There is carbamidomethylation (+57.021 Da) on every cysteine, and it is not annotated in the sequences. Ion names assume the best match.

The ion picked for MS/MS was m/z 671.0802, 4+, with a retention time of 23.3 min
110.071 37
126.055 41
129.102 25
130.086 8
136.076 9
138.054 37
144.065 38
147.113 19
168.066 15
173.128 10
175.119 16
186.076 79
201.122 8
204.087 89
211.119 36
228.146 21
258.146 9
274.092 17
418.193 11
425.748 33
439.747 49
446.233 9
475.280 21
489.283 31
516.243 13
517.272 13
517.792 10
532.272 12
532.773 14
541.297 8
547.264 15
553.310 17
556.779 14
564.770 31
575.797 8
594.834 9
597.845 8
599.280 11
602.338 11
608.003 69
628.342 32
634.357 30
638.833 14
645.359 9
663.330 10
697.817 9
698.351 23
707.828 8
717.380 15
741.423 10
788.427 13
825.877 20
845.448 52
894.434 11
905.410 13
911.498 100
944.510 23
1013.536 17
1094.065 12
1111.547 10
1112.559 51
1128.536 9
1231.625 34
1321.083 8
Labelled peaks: y1 at 175.119 | y4 at 446.233 | y5 at 517.272 | y7 at 717.380 | y8 at 788.427 | y9 at 845.448 | y10 at 944.510 | y11^2 at 541.297 | y12^2 at 597.845 | b5 at 628.342 | b6 at 741.423 | b7^2 at 439.747 | b8^2 at 489.283 | b9^2 at 517.792 | b10^2 at 553.310 | y11-NH3^2 at 532.773 | b11-H2O^2 at 594.834 | HexNAc fragment oxonium at 138.054 | HexNAc fragment oxonium at 144.065 | HexNAc-2H2O oxonium at 168.066 | HexNAc-H2O oxonium at 186.076 | HexNAc oxonium at 204.087 | NeuAc-H2O oxonium at 274.092 | Y0^3 at 608.003 | Y0^2 at 911.498 | prec^3 at 894.434 | int(TV-CO) at 173.128 | int(TV) at 201.122 | H immonium at 110.071
Top hit: KRVEDLHVGATVAPSSR plus O-linked sugar of composition HexNAc2Hex1NeuAc1 (+859.307 Da), site not determined (0.90)
Precursor neutral mass: 2680.292 Da

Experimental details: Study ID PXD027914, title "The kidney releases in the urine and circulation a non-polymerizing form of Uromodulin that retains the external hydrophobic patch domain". The biological source of the sample is Homo sapiens. Recorded for this sample: material: urine; method: Orbitrap Exploris 480, FAIMS 3 compensation voltages, 180 min gradient. The digest was prepared with trypsin. Ions fragmented via HCD.